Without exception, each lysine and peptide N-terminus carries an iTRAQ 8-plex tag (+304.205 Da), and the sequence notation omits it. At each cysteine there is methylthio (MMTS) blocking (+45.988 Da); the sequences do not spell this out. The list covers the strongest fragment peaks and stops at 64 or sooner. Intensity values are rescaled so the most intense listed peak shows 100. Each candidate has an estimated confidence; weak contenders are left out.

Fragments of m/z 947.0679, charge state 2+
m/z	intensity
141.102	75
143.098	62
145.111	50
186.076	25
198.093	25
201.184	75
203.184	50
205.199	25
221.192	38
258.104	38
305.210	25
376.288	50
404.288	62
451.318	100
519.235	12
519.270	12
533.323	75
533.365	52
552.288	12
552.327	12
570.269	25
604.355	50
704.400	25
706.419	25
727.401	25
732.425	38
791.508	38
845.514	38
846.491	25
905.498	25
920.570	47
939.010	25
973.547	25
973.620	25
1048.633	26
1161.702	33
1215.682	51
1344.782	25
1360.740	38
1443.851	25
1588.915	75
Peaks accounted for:
mz,ion
305.210,intact tag
376.288,a1
404.288,b1
451.318,y1
533.323,b2
533.365,y2-NH3
604.355,b3
732.425,b4
845.514,b5
920.570,y5
973.547,b6
1048.633,y6
1161.702,y7
1215.682,b8
Hits:
* VEAQLQELQVK [firm, 99%]
Formula: C70[13C]14H145N21[15N]2O25; Calculated monoisotopic mass: 1892.1192 Da; Cleavages seen: 8 of 10; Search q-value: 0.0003; Source protein: Myosin-9 (MYH9, P35579); Measured neutral mass: 1892.121 Da; Stretches of unproven order: E7-L8, Q9-V10

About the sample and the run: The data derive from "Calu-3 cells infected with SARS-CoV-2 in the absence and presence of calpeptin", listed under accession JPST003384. Organism of origin: Homo sapiens. Recorded for this sample: strain: Calu-3; material: cells. Digestion protease: trypsin. MS used: TripleTOF 5600.